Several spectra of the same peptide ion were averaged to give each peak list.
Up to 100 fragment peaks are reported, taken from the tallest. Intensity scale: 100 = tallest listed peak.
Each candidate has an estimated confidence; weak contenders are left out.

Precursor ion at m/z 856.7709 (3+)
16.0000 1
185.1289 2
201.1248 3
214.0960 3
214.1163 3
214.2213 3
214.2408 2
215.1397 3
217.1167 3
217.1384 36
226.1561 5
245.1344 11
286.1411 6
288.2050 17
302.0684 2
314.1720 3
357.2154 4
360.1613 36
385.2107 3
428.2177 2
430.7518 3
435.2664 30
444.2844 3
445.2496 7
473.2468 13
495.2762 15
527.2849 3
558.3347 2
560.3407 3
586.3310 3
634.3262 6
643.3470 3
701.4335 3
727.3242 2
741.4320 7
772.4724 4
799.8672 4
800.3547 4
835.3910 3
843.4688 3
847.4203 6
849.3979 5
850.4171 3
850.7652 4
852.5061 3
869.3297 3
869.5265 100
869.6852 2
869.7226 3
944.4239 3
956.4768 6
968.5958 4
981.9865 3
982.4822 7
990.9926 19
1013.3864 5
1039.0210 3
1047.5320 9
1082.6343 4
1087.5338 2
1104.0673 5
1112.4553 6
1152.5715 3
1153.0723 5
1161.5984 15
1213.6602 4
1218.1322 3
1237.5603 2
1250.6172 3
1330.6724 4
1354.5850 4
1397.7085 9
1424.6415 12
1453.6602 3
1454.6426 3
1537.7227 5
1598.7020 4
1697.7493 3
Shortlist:
1) MLDLICPKEQPCDNVPATRPTVK - secure
Mods: none | Monoisotopic mass: 2567.2910 Da | Explained intensity: 50%
Identified fragments: y4 = 444.2844 | y6 = 701.4335 | y7 = 772.4724 | y8 = 869.5265 | y8++ = 435.2664 | y9 = 968.5958 | y10 = 1082.6343 | b2 = 245.1344 | b3 = 360.1613 | b4 = 473.2468 | b5 = 586.3310 | y8-NH3 = 852.5061 | b21-H2O++ = 1153.0723 | a2 = 217.1384 | a4 = 445.2496 | a5 = 558.3347 | parent-H2O+++ = 850.7652 | internal TV = 201.1248 | internal NV = 214.1163 | internal PK = 226.1561

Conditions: The sample was sourced from Escherichia coli. The data were collected using HCD fragmentation.